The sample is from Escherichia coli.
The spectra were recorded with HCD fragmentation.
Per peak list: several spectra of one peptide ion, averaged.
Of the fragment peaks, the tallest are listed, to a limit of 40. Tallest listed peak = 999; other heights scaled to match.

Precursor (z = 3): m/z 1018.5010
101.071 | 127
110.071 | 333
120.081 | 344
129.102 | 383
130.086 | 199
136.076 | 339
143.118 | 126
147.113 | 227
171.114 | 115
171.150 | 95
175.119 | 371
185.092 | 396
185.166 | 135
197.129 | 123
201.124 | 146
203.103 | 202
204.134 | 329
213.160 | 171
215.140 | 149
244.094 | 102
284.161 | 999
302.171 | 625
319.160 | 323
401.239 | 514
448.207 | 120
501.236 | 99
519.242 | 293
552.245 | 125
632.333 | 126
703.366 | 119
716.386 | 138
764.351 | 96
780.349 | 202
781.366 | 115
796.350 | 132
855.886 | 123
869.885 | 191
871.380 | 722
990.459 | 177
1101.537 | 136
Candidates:
#1 TTVVIPPQNDIDLHANDM[+15.9949]NFVAIAEN[+0.9840]GK (90%)
Theoretical neutral mass: 3052.4812 Da | Bonds covered: 10 of 27 | Protein: Sulfite reductase [NADPH] hemoprotein beta-component (cysI, P17846) | Protein positions: 218-245 | Protein's organism: Escherichia coli | Residues whose order the peaks leave open: I5-V21
Marked peaks: 101.071 imm Q, 110.071 imm H, 120.081 imm F, 129.102 y1-H2O, 130.086 y1-NH3, 143.118 internal VA-CO, 147.113 y1, 171.114 internal VA, 185.092 b2-H2O, 185.166 internal VI-CO, 201.124 internal TV, 203.103 b2, 204.134 y2, 213.160 internal VI, 284.161 b3-H2O, 302.171 b3, 319.160 y3, 401.239 b4, 448.207 y4, 501.236 y5-H2O, 519.242 y5, 552.245 internal PPQND, 632.333 y6, 703.366 y7